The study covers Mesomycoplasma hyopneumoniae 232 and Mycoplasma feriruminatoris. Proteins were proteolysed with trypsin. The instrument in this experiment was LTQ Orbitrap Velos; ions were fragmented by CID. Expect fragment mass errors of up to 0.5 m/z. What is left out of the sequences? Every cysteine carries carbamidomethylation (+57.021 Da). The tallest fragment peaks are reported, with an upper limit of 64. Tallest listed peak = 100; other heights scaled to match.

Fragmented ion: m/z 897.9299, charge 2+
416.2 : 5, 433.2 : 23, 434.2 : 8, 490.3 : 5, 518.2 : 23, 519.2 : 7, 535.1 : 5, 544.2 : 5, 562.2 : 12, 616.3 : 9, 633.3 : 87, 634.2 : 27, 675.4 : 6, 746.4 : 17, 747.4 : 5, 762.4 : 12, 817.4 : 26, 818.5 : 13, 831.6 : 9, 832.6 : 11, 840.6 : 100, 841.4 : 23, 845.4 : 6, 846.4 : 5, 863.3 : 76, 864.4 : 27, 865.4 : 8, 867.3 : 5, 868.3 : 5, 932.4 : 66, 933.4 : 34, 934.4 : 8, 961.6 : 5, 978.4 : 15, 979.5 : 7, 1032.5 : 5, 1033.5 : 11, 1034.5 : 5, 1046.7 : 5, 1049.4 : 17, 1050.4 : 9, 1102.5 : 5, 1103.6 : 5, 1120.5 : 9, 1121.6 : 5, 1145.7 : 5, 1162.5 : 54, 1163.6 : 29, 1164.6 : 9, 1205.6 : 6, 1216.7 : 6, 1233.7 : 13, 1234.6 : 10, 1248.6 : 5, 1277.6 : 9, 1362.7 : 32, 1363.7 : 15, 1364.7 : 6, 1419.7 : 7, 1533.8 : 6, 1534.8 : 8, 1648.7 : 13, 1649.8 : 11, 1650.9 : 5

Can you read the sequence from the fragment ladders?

At charge 2+, a precursor m/z of 897.9299 gives a neutral mass of 1793.845 Da.

y series, C-terminal end first, starting from the mass of water plus a proton (19.018):
y? 433.2: +414.2 = unidentified residues
y? 562.2: +129.0 = E
y? 675.4: +113.2 = L/I
y? 762.4: +87.0 = S
y? 863.3: +100.9 = T
y? 978.4: +115.1 = D
y? 1049.4: +71.0 = A
y? 1162.5: +113.1 = L/I
y? 1277.6: +115.1 = D
Step from the last y ion to MH+: 517.3 = unidentified residues

b-ion series, N-terminus onward, starting at 1.007 (a proton):
b? 518.2: +517.2 = unidentified residues
b? 633.3: +115.1 = D
b? 746.4: +113.1 = L/I
b? 817.4: +71.0 = A
b? 932.4: +115.0 = D
b? 1033.5: +101.1 = T
b? 1120.5: +87.0 = S
b? 1233.7: +113.2 = L/I
b? 1362.7: +129.0 = E
b? 1419.7: +57.0 = G
b? 1533.8: +114.1 = N
b? 1648.7: +114.9 = D
Gap from the last b ion to MH+ - H2O: 128.1 = K/Q

Putting the steps together: {517.2}DLADTSLEGND(K/Q). This is not a full sequence. I and L are not distinguished.

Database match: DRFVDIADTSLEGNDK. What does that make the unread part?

The gap of 517.2 is DRFV, calculated 517.265.
Total: 1793.843 Da calculated, 1793.845 Da from the precursor.

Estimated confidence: 99%
Annotation:
y15(2+): 840.6
b5: 633.3
y8: 863.3
b8: 932.4
y11: 1162.5
b8 13C: 933.4
b12: 1362.7
y11 13C: 1163.6
b5 13C: 634.2
y8 13C: 864.4
b7: 817.4
y4: 433.2
b4: 518.2
b6: 746.4
y10: 1049.4
y9: 978.4
b12 13C: 1363.7
b11: 1233.7
b7 13C: 818.5
b15: 1648.7
y7: 762.4
y5: 562.2
b9: 1033.5
b15 13C: 1649.8
b11 13C: 1234.6
y12: 1277.6
b10: 1120.5
y15-18(2+): 831.6
b5-17: 616.3
y10 13C: 1050.4
y4 13C: 434.2
b13: 1419.7
y9 13C: 979.5
b4 13C: 519.2
b14: 1533.8
y8-18: 845.4
a11: 1205.6
y6: 675.4
b11-17: 1216.7
b10-18: 1102.5
b9 13C: 1034.5
a4: 490.3
b6 13C: 747.4
y11-17: 1145.7
b10 13C: 1121.6
y10-17: 1032.5
y4-17: 416.2
y5-18: 544.2